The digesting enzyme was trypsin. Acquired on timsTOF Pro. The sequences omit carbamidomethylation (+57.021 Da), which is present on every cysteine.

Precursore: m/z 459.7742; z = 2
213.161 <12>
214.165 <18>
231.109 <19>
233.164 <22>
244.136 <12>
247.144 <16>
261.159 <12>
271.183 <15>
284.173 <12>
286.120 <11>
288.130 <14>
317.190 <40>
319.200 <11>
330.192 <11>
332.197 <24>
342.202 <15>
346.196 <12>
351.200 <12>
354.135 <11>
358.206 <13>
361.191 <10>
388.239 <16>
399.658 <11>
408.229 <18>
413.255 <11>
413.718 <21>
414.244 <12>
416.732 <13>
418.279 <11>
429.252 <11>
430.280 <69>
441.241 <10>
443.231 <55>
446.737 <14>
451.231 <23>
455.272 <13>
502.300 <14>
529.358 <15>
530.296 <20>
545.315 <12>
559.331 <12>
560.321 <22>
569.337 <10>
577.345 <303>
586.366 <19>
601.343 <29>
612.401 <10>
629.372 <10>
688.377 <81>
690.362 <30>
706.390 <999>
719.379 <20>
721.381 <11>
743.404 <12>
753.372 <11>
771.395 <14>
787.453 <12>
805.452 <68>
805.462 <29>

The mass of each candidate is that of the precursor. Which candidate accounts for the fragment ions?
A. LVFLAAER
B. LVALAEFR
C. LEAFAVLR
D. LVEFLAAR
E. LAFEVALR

Option: D; peptide: LVEFLAAR. For the b and y ions, the match counts are 4 for A, 4 for B, 1 for C, 7 for D and 2 for E.

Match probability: 0.99
Assignments: 213.161 = b2, 233.164 = internal-FL-CO, 261.159 = internal-FL, 317.190 = y3, 332.197 = internal-FLA, 342.202 = b3, 413.255 = y4-NH3, 430.280 = y4, 560.321 = y5-NH3, 577.345 = y5, 688.377 = y6-H2O, 706.390 = y6, 787.453 = y7-H2O, 805.452 = y7